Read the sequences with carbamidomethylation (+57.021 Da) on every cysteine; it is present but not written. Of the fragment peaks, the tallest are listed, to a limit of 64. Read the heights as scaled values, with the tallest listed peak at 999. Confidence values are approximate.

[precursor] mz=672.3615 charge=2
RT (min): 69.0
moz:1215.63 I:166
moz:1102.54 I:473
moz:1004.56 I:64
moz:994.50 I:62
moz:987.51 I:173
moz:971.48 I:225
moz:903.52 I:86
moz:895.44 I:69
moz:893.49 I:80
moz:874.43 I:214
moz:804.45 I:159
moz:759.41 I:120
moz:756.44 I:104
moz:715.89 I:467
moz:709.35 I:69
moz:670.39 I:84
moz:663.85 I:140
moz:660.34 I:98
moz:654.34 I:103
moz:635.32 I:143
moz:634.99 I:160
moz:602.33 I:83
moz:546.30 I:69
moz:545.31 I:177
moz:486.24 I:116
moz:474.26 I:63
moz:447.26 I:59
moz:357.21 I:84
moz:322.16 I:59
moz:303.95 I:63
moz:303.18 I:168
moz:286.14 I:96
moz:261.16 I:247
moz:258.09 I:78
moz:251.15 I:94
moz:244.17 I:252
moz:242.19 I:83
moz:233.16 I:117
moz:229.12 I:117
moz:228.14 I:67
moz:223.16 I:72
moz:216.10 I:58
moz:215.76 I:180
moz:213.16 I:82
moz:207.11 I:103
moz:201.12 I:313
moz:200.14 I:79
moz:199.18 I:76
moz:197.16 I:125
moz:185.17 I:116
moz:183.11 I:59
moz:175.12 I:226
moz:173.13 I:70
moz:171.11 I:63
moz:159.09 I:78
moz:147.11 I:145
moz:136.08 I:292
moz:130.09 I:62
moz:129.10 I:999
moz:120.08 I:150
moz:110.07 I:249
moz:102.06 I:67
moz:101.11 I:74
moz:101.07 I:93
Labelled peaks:
| m/z | ion |
|---|---|
| 175.12 | y1 +R |
| 303.18 | y2 +Q |
| 545.31 | y4 +IE |
| 660.34 | y5 +D |
| 759.41 | y6 +V |
| 874.43 | y7 +D |
| 987.51 | y8 +L |
| 1102.54 | y9 +D |
| 1215.63 | y10 +I |
| 242.19 | b2 +KI |
| 357.21 | b3 +D |
| 322.16 | y5-NH3^2 |
| 101.11 | a1 |
| 663.85 | precursor-NH3^2 |
| 101.07 | imm. Q |
| 102.06 | imm. E |
Potential peptides:
* KIDLDVDIEQR, 0.99
Modified residues: none
Calculated monoisotopic mass: 1342.7092 Da
Error: -0.6 ppm
Bond coverage: 9 of 10
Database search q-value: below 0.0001

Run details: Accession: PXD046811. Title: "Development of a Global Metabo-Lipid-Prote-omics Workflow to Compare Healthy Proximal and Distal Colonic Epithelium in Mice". Sample source (organism): Mus musculus. Sample details: genotype: wild type; health: healthy. Proteolysis: trypsin. MS/MS on Q Exactive HF-X, fragmentation by HCD.